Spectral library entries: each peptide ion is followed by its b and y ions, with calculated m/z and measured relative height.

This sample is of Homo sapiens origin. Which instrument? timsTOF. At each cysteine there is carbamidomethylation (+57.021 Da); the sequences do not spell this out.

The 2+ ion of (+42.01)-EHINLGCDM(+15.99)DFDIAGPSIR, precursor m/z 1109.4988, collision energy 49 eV
```
"472.288","100.0" [y4]
"600.346","92.1" [y6]
"706.352","13.2" [b6]
"713.430","64.5" [y7]
"828.457","94.7" [y8]
"1090.553","89.5" [y10]
```

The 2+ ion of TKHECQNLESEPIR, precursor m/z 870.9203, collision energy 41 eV
```
"385.256","100.0" [y3]
"496.251","100.0" [b4]
"601.330","47.4" [y5]
"843.457","91.0" [y7]
"1011.468","46.1" [b8]
"1245.589","33.3" [y10]
```

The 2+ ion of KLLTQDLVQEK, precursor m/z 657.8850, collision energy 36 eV
```
"242.186","20.4" [b2]
"355.270","37.5" [b3]
"404.214","21.1" [y3]
"503.282","63.1" [y4]
"584.377","15.8" [b5]
"616.366","34.2" [y5]
"699.404","54.6" [b6]
"731.393","88.1" [y6]
"812.488","80.3" [b7]
"859.452","52.0" [y7]
"911.556","50.6" [b8]
"960.500","25.0" [y8]
"1039.615","28.3" [b9]
"1073.584","100.0" [y9]
"1168.657","42.8" [b10]
"1186.668","48.7" [y10]
```

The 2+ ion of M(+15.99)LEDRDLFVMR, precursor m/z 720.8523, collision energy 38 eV
```
"306.159","34.8" [y2]
"405.228","89.8" [y3]
"552.296","100.0" [y4]
"661.297","97.1" [b5]
"665.380","62.3" [y5]
"780.407","84.1" [y6]
"1266.586","68.1" [b10]
```

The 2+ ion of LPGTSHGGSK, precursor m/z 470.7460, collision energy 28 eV
```
"234.145","36.2" [y2]
"348.188","49.7" [y4]
"369.213","60.1" [b4]
"485.247","44.2" [y5]
"572.279","42.9" [y6]
"593.304","33.1" [b6]
"673.326","63.8" [y7]
"707.347","5.5" [b8]
"730.348","100.0" [y8]
"794.379","68.7" [b9]
"827.401","35.6" [y9]
```

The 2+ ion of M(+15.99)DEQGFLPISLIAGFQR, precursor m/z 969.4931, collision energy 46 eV
```
"507.267","42.1" [y4]
"577.192","17.9" [b5]
"578.305","25.5" [y5]
"691.389","100.0" [y6]
"724.261","40.7" [b6]
"837.345","29.7" [b7]
"891.505","32.4" [y8]
"1101.641","22.8" [y10]
"1214.726","39.3" [y11]
"1360.682","25.5" [b12]
```

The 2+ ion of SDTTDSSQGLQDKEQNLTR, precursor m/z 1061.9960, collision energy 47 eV
```
"760.395","63.4" [y6]
"1003.517","39.8" [y8]
"1131.575","34.2" [y9]
"1235.502","100.0" [b12]
"1363.597","16.3" [b13]
"1429.739","17.1" [y12]
"1516.771","8.1" [y13]
```

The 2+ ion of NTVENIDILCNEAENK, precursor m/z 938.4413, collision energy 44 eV
```
"315.166","70.0" [b3]
"390.198","100.0" [y3]
"444.209","71.7" [b4]
"461.235","19.2" [y4]
"558.252","80.8" [b5]
"590.278","61.7" [y5]
"704.321","52.5" [y6]
"864.352","60.0" [y7]
"899.447","50.0" [b8]
"977.436","26.7" [y8]
"1090.520","40.0" [y9]
"1205.547","37.5" [y10]
"1561.716","50.0" [y13]
"1660.785","44.2" [y14]
```

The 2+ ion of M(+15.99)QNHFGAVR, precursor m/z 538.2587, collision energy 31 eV
```
"345.224","100.0" [y3]
"402.246","83.7" [y4]
"549.314","72.1" [y5]
"674.271","25.6" [b5]
"686.373","44.2" [y6]
"731.293","74.4" [b6]
"800.416","36.0" [y7]
"802.330","50.0" [b7]
```

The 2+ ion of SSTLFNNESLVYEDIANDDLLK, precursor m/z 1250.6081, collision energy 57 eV
```
"536.271","61.1" [b5]
"650.314","38.0" [b6]
"717.378","58.3" [y6]
"788.415","54.6" [y7]
"893.400","100.0" [b8]
"1016.526","61.1" [y9]
"1093.516","64.8" [b10]
"1145.568","82.4" [y10]
"1192.584","10.2" [b11]
"1308.632","52.8" [y11]
"1607.816","48.1" [y14]
```

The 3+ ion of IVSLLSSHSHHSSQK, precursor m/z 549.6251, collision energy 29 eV
```
"213.160","40.6" [b2]
"362.203","35.5" [y3]
"449.235","18.9" [y4]
"474.226","61.3" [y8++]
"517.742","56.2" [y9++]
"561.258","69.6" [y10++]
"586.294","19.8" [y5]
"617.800","88.9" [y11++]
"674.342","34.6" [y12++]
"717.858","100.0" [y13++]
"723.353","4.1" [y6]
"767.392","28.6" [y14++]
"810.385","24.9" [y7]
"1121.508","24.0" [y10]
```

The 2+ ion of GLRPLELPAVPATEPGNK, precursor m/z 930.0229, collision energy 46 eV
```
"415.230","50.4" [y4]
"544.273","48.7" [y5]
"645.320","100.0" [y6]
"813.410","48.7" [y8]
"947.567","20.9" [b9]
"1046.636","22.6" [b10]
```